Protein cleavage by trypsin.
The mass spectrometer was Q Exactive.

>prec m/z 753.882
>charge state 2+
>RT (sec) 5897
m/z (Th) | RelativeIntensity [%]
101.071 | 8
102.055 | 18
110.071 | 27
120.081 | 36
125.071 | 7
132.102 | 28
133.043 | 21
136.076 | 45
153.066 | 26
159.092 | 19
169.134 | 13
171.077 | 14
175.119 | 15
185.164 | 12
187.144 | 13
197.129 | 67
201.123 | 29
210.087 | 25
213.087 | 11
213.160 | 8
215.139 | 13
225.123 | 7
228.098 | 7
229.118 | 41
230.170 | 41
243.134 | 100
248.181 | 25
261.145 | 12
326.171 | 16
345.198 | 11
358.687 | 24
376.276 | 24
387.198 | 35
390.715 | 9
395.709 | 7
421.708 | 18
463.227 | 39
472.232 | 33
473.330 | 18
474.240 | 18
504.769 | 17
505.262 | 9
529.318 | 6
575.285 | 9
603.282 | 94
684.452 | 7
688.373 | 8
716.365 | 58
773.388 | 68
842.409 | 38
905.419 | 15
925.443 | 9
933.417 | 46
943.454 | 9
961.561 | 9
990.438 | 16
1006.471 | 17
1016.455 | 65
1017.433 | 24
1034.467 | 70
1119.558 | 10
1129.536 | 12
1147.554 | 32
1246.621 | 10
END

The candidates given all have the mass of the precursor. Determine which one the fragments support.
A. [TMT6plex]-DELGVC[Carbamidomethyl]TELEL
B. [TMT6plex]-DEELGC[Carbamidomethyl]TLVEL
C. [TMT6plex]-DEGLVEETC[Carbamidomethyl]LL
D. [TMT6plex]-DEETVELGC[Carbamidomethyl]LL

[TMT6plex]-DEELGC[Carbamidomethyl]TLVEL, candidate B. Matched b and y ions per candidate: 5 for A, 11 for B, 3 for C and 4 for D.

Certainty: 0.99
Fragment annotation:
m/z 132.102: y1+
m/z 261.145: y2+
m/z 345.198: b1+
m/z 474.240: b2+
m/z 603.282: b3+
m/z 716.365: b4+
m/z 773.388: b5+
m/z 933.417: b6+
m/z 1034.467: b7+
m/z 1147.554: b8+
m/z 1246.621: b9+
m/z 243.134: y2-H2O+
m/z 1016.455: b7-H2O+
m/z 1129.536: b8-H2O+
m/z 575.285: a3+
m/z 688.373: a4+
m/z 905.419: a6+
m/z 1006.471: a7+
m/z 1119.558: a8+
m/z 102.055: immonium E
m/z 133.043: immonium C(cam)
m/z 230.170: tag ion